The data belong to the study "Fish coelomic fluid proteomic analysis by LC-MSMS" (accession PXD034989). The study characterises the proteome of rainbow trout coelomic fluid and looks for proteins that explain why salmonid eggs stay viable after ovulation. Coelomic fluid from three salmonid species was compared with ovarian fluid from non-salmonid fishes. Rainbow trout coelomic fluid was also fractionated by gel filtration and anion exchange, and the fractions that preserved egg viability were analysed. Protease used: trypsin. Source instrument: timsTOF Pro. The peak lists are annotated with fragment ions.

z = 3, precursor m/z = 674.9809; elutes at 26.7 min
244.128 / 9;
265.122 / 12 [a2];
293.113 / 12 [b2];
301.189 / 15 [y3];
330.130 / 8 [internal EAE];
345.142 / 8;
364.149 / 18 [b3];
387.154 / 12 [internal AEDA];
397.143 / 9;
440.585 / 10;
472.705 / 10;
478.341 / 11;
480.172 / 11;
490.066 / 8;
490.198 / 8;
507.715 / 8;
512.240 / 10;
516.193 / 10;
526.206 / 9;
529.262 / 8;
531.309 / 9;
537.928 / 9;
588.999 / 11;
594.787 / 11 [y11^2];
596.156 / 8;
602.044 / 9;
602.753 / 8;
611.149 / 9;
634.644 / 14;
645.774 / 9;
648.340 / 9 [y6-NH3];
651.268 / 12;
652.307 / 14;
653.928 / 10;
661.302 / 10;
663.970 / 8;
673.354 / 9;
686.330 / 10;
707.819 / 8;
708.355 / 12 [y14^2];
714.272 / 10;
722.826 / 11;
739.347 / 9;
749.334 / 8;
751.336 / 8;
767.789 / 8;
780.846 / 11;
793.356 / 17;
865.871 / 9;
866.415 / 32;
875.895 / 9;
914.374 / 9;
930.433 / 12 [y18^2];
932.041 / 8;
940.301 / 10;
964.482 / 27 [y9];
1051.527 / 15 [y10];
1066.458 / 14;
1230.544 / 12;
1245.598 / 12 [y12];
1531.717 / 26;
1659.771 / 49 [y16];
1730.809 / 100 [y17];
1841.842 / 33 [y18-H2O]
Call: YEAEDAVGHSPSDHNLPGK (very high, 99%)
Chemical formula: C86H127N25O32 | Error: +6.4 ppm | Intensity explained: 41% | Bond coverage: 9 of 18